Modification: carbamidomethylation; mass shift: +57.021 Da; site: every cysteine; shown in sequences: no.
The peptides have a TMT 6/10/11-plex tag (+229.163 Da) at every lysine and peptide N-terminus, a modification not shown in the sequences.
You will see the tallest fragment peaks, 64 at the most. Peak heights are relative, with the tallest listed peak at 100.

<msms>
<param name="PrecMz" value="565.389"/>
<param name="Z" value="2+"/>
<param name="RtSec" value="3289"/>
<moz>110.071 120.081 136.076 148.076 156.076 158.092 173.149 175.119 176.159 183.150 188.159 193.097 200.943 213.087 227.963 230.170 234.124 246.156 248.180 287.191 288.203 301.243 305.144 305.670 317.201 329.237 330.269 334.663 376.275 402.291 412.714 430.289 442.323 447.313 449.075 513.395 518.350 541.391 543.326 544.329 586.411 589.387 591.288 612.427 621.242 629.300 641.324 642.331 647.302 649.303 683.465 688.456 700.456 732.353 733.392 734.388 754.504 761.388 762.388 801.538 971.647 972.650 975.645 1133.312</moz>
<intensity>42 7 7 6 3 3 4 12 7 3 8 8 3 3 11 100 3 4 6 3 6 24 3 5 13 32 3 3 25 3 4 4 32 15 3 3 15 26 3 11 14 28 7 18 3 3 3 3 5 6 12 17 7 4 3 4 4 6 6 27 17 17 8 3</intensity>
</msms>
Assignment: VLVAAAK
P(correct): 99%
Monoisotopic mass: 1128.7636 Da; Backbone bonds with an ion: 6 of 6; Organism: Drosophila melanogaster; Order not fixed by the main ion series: none
Matched peaks:
376.275: y1
447.313: y2
518.350: y3
589.387: y4
688.456: y5
801.538: y6
329.237: b1
442.323: b2
541.391: b3
612.427: b4
683.465: b5
754.504: b6
430.289: y2-NH3
301.243: a1
513.395: a3
230.170: whole tag

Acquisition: The origin of the sample is Drosophila melanogaster. Sample details: material: embryos; time: 18-24 h after egg laying; extract: anti-HA immunoprecipitation; mixed conditions: BRWD3-HA IP and Oregon-R control IP, 3 replicates each. Peptides were produced with trypsin as the protease. MS2 spectra: HCD, acquired on Orbitrap Fusion.